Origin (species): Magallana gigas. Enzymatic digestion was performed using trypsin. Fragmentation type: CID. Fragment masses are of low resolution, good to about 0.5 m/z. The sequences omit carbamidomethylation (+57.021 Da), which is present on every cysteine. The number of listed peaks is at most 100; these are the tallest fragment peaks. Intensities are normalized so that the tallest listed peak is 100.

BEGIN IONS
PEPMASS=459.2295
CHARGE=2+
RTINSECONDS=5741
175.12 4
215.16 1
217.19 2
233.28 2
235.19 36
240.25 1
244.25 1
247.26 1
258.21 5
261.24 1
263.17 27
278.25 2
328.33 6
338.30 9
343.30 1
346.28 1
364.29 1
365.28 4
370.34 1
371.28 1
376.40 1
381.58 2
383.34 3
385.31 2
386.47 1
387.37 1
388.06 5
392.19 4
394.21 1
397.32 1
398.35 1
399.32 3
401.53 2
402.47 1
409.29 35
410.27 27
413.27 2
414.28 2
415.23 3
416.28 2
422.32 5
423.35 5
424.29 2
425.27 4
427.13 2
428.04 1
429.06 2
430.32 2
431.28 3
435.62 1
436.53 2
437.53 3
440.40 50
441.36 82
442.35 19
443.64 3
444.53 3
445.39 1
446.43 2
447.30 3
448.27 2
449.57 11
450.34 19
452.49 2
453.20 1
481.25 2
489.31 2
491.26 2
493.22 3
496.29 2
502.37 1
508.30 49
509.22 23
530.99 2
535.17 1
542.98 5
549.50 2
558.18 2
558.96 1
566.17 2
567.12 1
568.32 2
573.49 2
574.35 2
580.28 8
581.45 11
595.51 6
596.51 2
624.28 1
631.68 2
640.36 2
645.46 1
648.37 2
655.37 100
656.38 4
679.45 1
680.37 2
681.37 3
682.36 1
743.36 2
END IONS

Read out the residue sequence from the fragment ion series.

The 2+ precursor at m/z 459.2295 corresponds to a neutral mass of 916.444 Da.

y series, read from the C-terminus, beginning at water plus a proton (19.018):
y1 175.12: +156.10 = R
y2 338.30: +163.18 = Y
y3 409.29: +70.99 = A
y4 508.30: +99.01 = V
y5 655.37: +147.07 = F
What is left from the last y ion to MH+: 262.08 = a gap, perhaps D + F, or D + M(+15.99), or M + M, or V + Y

b series from the N-terminal end, starting value H+ (1.007):
b2 263.17: +262.16 = a gap, perhaps D + F, or D + M(+15.99), or M + M, or V + Y
b? 580.28: +317.11 = a gap, perhaps M + W
b? 743.36: +163.08 = Y
The last b ion falls 156.08 short of MH+ minus water, which corresponds to R

Combined: [262.16 Da]FVAYR. These steps give only the mass of each gap.

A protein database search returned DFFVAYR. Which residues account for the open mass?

- DF: calculated 262.095, observed 262.16
The whole peptide comes to 916.444 Da, against 916.444 measured.

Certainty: 0.99
Fragment assignments: 175.12 y1, 235.19 a2, 263.17 b2, 338.30 y2, 409.29 y3, 450.34 p-H2O 2+, 481.25 a4, 508.30 y4, 580.28 b5, 655.37 y5, 656.38 y5 isotope, 743.36 b6